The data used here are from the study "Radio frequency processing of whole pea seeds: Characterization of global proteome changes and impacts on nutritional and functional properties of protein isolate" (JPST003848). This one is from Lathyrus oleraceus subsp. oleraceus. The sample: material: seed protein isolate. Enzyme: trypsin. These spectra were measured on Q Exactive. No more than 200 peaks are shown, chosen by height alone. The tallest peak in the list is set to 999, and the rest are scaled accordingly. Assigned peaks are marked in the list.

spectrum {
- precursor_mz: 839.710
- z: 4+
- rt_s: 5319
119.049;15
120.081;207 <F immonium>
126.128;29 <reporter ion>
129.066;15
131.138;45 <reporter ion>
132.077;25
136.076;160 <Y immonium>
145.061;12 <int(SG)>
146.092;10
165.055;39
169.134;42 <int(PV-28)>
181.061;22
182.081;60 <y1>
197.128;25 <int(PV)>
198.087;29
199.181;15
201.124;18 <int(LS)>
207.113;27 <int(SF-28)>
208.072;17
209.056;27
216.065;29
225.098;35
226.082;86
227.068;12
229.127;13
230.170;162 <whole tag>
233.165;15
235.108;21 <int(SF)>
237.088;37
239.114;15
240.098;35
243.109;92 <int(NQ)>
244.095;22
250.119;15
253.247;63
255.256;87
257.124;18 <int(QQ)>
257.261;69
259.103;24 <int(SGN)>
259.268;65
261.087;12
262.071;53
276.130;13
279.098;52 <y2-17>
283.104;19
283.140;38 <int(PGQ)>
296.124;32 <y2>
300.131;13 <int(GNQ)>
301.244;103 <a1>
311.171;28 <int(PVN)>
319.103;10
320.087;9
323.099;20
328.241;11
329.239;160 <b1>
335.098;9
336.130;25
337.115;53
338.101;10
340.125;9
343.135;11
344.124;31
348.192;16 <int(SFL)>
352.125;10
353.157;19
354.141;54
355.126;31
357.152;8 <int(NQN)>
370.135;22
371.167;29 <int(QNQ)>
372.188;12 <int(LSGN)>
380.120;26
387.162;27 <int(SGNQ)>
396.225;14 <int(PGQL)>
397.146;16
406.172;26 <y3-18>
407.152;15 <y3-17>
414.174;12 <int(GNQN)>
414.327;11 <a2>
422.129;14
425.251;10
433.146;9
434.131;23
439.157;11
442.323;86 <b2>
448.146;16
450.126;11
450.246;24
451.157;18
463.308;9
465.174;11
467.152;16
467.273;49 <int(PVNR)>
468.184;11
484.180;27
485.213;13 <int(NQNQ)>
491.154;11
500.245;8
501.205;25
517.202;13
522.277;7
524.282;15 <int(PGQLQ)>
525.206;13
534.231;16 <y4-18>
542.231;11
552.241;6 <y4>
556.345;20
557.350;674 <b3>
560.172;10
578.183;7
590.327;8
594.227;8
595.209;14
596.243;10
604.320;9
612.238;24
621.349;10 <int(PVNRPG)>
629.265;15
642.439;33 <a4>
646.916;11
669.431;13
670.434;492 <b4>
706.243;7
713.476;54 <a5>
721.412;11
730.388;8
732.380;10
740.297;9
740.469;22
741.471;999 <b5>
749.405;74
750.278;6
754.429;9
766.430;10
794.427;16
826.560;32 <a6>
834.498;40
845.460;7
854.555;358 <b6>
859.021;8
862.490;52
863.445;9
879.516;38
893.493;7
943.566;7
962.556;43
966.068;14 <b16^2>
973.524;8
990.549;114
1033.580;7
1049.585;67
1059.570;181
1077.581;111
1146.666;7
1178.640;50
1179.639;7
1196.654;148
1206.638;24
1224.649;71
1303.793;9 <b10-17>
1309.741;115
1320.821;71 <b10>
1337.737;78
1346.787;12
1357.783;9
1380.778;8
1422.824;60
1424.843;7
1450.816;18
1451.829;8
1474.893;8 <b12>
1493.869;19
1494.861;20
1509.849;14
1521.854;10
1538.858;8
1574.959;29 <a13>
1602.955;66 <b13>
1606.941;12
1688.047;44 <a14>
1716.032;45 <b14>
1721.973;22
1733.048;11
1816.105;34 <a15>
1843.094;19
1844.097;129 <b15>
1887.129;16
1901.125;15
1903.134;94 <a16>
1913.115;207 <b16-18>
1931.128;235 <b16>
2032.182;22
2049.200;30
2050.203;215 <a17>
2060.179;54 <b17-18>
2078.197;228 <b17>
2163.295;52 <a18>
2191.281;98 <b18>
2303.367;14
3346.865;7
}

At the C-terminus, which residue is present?
Tyrosine (Y)

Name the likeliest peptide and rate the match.
1) [TMT6plex]-VLDLAIPVNRPGQLQSFLLSGNQNQQNY (confidence 99%)